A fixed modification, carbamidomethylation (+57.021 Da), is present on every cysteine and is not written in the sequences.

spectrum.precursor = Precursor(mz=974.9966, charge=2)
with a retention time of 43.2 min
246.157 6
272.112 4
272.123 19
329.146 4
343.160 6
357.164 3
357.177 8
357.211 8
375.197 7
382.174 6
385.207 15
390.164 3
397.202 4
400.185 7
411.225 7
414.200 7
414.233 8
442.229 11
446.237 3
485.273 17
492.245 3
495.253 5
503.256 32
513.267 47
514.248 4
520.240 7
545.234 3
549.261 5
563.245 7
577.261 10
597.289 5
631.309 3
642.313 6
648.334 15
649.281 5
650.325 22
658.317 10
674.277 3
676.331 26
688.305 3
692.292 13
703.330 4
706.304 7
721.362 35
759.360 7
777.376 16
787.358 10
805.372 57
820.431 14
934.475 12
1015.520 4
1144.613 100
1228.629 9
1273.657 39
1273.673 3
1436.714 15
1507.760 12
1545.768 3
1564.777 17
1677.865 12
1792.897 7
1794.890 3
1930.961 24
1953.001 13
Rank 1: GVDIGAYEPLNVAFGAEAR [99%]
Monoisotopic mass: 1947.9690 Da
Intensity explained: 77%
Backbone bonds with an ion: 15 of 18
Protein match: TonB-dependent outer membrane receptor (CCNA_01738, A0A0H3C848)
Position in protein: 393-411
Stretches of unproven order: G1-V2, P9-L10, A18-R19
Ion assignments: y2 at 246.157; y3 at 375.197; y4 at 446.237; y5 at 503.256; y6 at 650.325; y7 at 721.362; y8 at 820.431; y9 at 934.475; y11 at 1144.613; y12 at 1273.657; y13 at 1436.714; y14 at 1507.760; y15 at 1564.777; y16 at 1677.865; y17 at 1792.897; b3 at 272.123; b4 at 385.207; b5 at 442.229; b6 at 513.267; b7 at 676.331; b8 at 805.372; b10 at 1015.520; b12 at 1228.629; b6-H2O at 495.253; b7-H2O at 658.317; b8-H2O at 787.358; a4 at 357.211; a5 at 414.233; a6 at 485.273; a7 at 648.334; a8 at 777.376; int(GAEA) at 329.146; int(DIGA) at 357.177; int(YEP) at 390.164

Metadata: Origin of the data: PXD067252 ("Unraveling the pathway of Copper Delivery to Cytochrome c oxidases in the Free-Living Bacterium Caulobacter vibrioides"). Organism of origin: Caulobacter vibrioides NA1000. Experimental condition: strain: NA1000; material: whole cells. For digestion, trypsin was used. These spectra were measured on timsTOF Pro.